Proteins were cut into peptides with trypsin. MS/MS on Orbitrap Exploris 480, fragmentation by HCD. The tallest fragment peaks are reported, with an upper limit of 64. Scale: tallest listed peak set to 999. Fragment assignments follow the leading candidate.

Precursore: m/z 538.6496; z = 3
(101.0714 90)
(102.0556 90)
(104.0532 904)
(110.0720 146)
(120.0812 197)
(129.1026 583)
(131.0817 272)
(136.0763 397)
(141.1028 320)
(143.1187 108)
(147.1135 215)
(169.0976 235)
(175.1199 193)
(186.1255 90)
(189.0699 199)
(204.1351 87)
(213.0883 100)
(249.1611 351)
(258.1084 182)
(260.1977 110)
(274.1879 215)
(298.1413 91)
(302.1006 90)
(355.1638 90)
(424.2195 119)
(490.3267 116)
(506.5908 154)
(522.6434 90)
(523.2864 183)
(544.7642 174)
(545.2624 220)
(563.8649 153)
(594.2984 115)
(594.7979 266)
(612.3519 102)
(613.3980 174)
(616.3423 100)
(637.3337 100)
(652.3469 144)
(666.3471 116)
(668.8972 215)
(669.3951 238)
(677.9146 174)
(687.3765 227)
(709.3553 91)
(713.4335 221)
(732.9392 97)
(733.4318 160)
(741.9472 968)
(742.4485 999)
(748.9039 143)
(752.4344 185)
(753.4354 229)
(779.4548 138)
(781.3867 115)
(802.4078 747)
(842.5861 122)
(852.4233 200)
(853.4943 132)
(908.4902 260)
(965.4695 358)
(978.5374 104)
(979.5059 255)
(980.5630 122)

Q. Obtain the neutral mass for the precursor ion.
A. M = (m/z − 1.00728) × 3 = 1612.927 Da.

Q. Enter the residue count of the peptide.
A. Length: 14 residues.

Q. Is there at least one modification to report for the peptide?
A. Negative.

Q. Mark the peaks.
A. 102.0556 (immonium E), 104.0532 (immonium M), 110.0720 (immonium H), 120.0812 (immonium F), 129.1026 (y1-18), 147.1135 (y1), 189.0699 (b2), 258.1084 (int GAE), 260.1977 (y2), 490.3267 (y8(2+)), 563.8649 (y9(2+)), 613.3980 (y10(2+)), 677.9146 (y11(2+)), 713.4335 (y12(2+)), 732.9392 (y13-18(2+)), 733.4318 (y13-17(2+)), 741.9472 (y13(2+)), 742.4485 (y13(2+) M+1), 842.5861 (y7)

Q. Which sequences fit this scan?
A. MGAEVFHNLKKVLK
Probability: 0.99
Lower-ranked matches: none in contention

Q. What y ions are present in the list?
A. y1, y2, y7, y8, y9, y10, y11, y12 and y13.

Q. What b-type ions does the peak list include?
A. b2.

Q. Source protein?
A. Enolase (eno, A0A1M6C4K1, Desulfofundulus thermosubterraneus), residues 182 to 195.